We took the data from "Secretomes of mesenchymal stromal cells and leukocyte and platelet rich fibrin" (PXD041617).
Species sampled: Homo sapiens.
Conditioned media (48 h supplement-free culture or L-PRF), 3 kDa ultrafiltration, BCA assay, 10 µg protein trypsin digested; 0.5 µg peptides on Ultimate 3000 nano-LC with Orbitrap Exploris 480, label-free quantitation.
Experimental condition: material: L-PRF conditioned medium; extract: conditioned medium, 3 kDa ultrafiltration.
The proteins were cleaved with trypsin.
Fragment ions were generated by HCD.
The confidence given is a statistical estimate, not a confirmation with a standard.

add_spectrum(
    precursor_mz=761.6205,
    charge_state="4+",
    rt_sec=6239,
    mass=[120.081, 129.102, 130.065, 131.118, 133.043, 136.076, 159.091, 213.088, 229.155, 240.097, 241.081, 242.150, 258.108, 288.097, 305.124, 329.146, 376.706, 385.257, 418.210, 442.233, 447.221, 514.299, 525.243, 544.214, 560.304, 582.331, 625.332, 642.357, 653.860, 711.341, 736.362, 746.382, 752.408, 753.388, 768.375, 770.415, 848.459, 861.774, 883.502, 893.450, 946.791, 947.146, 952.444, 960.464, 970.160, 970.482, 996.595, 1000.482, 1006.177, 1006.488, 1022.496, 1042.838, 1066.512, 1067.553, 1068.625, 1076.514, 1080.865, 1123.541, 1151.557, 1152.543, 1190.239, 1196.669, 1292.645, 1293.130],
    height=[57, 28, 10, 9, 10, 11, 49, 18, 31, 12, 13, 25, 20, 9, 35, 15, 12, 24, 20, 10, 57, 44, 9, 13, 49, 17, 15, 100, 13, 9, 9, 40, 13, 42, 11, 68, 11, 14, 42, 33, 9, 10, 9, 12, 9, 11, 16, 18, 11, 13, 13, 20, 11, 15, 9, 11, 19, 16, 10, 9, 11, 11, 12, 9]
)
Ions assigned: 447.221 y4 | 120.081 Imm-F | 560.304 y5 | 159.091 Imm-W | 746.382 y6 | 305.124 b2 | 893.450 y7 | 129.102 y1-H2O | 418.210 b3 | 1123.541 y9 | 1022.496 y8 | 136.076 Imm-Y | 288.097 b2-NH3 | 952.444 b17-NH3++ | 1152.543 b9-H2O
Peptide: NW[Trp->Kynurenin]IQYKEGFGHLSPTGTTEFWLGNEK (weak)
Precursor neutral mass: 3042.453 Da